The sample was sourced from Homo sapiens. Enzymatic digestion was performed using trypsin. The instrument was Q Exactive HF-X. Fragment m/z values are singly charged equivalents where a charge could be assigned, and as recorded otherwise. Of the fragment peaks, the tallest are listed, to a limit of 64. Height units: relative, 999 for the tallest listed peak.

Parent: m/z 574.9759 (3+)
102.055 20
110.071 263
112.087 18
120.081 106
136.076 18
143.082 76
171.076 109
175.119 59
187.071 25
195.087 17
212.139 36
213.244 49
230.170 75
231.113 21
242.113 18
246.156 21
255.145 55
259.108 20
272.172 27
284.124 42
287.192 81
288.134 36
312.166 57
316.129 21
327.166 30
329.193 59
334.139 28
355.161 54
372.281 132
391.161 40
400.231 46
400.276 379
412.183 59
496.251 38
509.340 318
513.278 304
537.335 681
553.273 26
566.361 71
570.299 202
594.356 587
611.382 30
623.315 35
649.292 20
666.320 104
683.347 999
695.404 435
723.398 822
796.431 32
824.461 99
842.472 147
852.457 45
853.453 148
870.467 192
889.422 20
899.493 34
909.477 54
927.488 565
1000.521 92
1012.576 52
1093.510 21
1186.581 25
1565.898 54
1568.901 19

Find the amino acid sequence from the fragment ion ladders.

The precursor ion at m/z 574.9759 carries charge 3+, so its neutral mass is 1721.906 Da.

y ions read from the C-terminal end; the starting point is water plus a proton (19.018):
y1 175.119: +156.101 = R
y2 272.172: +97.053 = P
y3 329.193: +57.021 = G
y4 400.231: +71.038 = A
y5 513.278: +113.047 = P(+15.99)
y6 570.299: +57.021 = G
y7 683.347: +113.048 = P(+15.99)
y8 796.431: +113.084 = L/I
y9 853.453: +57.022 = G
y10 1000.521: +147.068 = F
y ion 1186.581: +186.060 = a gap (could be W, or A + D, or E + G, in either order)
The whole peptide (MH+) lies 536.33 above the last y ion, matching an unread stretch

b ladder from the N-terminus, baseline proton = 1.007:
b1 287.192: +286.185 = G with the terminal +229.16
b2 400.276: +113.084 = L/I
b3 537.335: +137.059 = H
b4 594.356: +57.021 = G
b5 723.398: +129.042 = E
b6 870.467: +147.069 = F
b7 927.488: +57.021 = G

The matched peptide reads (tmt)-GLHGEFGLP(ox)GP(ox)AGPR and has a calculated mass of 1721.905 Da. The mass differences alone cannot distinguish L from I.

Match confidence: fairly confident
Marked peaks: [(175.119, "y1"), (272.172, "y2"), (329.193, "y3"), (400.231, "y4"), (513.278, "y5"), (570.299, "y6"), (683.347, "y7"), (796.431, "y8"), (853.453, "y9"), (1000.521, "y10"), (1186.581, "y12"), (287.192, "b1"), (400.276, "b2"), (537.335, "b3"), (594.356, "b4"), (723.398, "b5"), (870.467, "b6"), (927.488, "b7"), (255.145, "y2-NH3"), (312.166, "y3-NH3"), (496.251, "y5-NH3"), (553.273, "y6-NH3"), (666.320, "y7-NH3"), (852.457, "b6-H2O"), (909.477, "b7-H2O"), (372.281, "a2"), (509.340, "a3"), (566.361, "a4"), (695.404, "a5"), (842.472, "a6"), (899.493, "a7"), (143.082, "int. P(ox)G-CO"), (171.076, "int. P(ox)G"), (187.071, "int. GE"), (195.087, "int. HG"), (242.113, "int. GP(ox)A"), (284.124, "int. P(ox)GP(ox)"), (316.129, "int. GEF-H2O"), (334.139, "int. GEF"), (355.161, "int. P(ox)GP(ox)A"), (391.161, "int. GEFG"), (412.183, "int. P(ox)GP(ox)AG"), (102.055, "imm(E)"), (110.071, "imm(H)"), (112.087, "imm(R-NH3)"), (120.081, "imm(F)"), (230.170, "whole tag")]